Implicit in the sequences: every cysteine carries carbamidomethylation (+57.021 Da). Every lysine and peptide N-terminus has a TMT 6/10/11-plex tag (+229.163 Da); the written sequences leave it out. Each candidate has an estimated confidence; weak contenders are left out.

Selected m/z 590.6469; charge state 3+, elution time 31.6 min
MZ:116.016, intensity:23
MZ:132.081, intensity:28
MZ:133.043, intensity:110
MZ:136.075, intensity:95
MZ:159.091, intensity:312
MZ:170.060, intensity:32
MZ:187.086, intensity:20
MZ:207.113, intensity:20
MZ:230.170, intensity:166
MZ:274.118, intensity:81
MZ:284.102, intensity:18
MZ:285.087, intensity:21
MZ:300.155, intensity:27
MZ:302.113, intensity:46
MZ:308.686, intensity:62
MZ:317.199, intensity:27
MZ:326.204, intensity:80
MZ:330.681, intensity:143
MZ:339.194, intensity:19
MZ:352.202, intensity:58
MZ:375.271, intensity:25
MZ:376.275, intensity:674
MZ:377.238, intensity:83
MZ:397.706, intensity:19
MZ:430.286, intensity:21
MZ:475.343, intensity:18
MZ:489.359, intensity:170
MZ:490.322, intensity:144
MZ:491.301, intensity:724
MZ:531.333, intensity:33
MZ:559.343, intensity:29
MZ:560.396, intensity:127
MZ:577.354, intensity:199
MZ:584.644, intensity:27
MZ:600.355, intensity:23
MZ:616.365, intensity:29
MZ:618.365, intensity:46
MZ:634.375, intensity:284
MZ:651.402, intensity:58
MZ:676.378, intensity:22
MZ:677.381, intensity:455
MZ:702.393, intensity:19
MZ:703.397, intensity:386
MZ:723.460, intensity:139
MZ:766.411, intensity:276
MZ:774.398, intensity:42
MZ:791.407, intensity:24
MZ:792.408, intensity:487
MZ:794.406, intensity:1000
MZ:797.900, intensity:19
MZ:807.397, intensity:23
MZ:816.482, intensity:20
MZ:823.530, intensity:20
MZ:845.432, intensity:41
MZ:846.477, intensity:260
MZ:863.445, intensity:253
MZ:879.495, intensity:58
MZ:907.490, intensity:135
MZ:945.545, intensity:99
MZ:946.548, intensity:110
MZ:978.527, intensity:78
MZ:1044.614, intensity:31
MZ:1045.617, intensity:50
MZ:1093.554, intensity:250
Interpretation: FLSGCIADWDK (99%)
Modified residues: only the fixed ones
Theoretical neutral mass: 1768.9224 Da
Matched intensity: 73%
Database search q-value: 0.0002
Protein: Methyltransferase-like protein (CTHT_0029030, G0S816)
Location: 185-195
Neutral mass: 1768.919 Da
Order taken from the database: none
Peak identities:
133.043  immonium C(cam)
159.091  immonium W
230.170  whole tag
274.118  int(DW-CO)
300.155  int(IAD)
302.113  int(DW)
330.681  y3-NH3(2+)
339.194  y3(2+)
376.275  y1
377.238  b1
490.322  b2
491.301  y2
559.343  b3-H2O
577.354  b3
584.644  p-H2O(3+)
616.365  b4-H2O
634.375  b4
677.381  y3
766.411  a5
774.398  y4-H2O
792.408  y4
794.406  b5
845.432  y5-H2O
863.445  y5
879.495  a6
907.490  b6
978.527  b7
1093.554  b8

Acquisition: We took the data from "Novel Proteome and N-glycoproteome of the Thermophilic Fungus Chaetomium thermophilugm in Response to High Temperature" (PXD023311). The biological material was derived from Thermochaetoides thermophila. The sample: strain: CGMCC 3.17990; material: mycelium; medium: CCM medium; time: 3 days growth; temperature: 30, 50 and 55 °C mixed in one TMT set; fraction: 9. Proteolytic enzyme: trypsin. Which instrument and fragmentation? Q Exactive Plus and HCD.